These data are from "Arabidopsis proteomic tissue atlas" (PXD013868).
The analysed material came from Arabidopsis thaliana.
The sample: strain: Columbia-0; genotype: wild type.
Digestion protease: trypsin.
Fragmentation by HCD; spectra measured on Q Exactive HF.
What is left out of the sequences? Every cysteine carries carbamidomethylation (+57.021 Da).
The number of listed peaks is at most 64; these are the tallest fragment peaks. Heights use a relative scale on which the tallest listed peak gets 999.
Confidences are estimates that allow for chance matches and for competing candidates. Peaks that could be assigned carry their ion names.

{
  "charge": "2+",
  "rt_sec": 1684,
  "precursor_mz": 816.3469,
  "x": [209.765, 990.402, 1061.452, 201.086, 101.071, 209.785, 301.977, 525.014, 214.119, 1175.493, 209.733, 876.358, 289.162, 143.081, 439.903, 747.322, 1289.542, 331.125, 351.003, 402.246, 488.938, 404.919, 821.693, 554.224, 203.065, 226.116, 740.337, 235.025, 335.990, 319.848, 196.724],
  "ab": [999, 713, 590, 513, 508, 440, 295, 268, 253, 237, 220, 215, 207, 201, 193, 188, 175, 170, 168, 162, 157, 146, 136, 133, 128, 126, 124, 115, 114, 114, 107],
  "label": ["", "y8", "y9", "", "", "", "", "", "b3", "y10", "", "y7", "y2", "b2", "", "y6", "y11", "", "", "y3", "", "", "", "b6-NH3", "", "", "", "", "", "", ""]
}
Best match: AAAENNANEDDDLNR
Chance of being right: 99%
Mods: none
Formula: C62H98N22O30
Mass error: -1.6 ppm
Share of listed intensity explained: 38%
Cleavages seen: 10 of 14
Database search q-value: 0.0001
Stretches of unproven order: N14-R15